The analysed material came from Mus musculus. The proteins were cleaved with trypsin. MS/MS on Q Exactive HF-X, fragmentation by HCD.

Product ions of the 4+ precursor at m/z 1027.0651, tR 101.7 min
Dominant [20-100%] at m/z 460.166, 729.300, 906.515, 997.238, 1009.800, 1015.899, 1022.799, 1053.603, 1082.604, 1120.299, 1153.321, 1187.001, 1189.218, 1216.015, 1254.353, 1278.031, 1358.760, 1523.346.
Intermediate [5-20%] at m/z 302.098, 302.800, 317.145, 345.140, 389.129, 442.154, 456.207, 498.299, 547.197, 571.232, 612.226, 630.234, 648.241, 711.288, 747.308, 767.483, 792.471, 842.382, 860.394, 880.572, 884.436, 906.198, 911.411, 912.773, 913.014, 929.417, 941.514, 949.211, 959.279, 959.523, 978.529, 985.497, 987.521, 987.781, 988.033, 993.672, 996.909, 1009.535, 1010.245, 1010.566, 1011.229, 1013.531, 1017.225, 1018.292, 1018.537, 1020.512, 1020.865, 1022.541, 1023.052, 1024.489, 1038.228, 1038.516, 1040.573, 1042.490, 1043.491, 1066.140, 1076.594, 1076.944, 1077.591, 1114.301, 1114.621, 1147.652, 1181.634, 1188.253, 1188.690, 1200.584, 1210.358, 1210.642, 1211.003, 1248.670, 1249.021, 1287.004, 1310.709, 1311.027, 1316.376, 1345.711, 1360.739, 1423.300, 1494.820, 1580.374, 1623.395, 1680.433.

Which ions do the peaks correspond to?
mz,ion
498.30,y4
767.48,y6 +LR
880.57,y7 +I
1066.14,y17^2
792.47,y19^3 +ML
1358.76,y22^2 +PED
1494.82,y25^2 +GSK
996.91,y25^3
1523.35,y26^2 +G
1015.90,y26^3
1053.60,y27^3 +I
1623.40,y28^2 +S
1082.60,y28^3
1120.30,y29^3 +L
1153.32,y30^3 +V
1187.00,y31^3 +T
1216.02,y32^3 +S
1254.35,y33^3 +D
1278.03,y34^3 +A
1316.38,y35^3 +D
345.14,b4
460.17,b5 +D
547.20,b6 +S
648.24,b7 +T
747.31,b8 +V
860.39,b9 +L
442.15,b5-18
630.23,b7-18
729.30,b8-18
842.38,b9-18
929.42,b10-18
1042.49,b11-18
317.15,a4
1022.54,precursor-18^4
1022.80,precursor-17^4
302.10,internal DAD
389.13,internal SDAD
997.24,y25^3 isotope
1023.05,precursor-17^4 isotope
1043.49,b11-18 isotope

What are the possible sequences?
ASDADSTVLSIGGSKPEDMLWFHRALTLLIILRHLTK
How sure: almost certain
Alternatives: none in contention

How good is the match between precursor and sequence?
Error +2.9 ppm vs. calculated m/z 1027.0621.